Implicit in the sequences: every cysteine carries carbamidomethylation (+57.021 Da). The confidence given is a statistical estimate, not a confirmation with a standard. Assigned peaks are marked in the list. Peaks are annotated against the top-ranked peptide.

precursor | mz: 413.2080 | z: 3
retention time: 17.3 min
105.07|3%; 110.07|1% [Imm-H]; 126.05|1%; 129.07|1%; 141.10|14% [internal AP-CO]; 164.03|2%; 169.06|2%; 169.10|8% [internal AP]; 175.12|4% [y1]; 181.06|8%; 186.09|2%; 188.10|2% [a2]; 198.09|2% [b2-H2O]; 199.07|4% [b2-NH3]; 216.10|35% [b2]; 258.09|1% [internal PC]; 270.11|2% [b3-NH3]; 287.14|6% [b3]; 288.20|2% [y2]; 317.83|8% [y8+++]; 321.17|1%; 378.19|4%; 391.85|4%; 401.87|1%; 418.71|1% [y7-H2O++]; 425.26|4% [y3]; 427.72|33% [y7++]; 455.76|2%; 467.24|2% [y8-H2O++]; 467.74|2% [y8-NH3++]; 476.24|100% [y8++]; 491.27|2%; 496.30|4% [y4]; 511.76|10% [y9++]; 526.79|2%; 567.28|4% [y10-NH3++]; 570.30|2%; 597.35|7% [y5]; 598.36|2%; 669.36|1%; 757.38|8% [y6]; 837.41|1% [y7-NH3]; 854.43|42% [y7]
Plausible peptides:
* SQAPPCTAHLR: secure
Calculated monoisotopic mass: 1236.6033 Da | Matched intensity: 89% | Precursor neutral mass: 1236.602 Da | Order taken from the database: S1-Q2

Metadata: Experimental condition: run type: standard. The spectra were recorded with HCD fragmentation. No biological sample was used; the peptides were synthesised.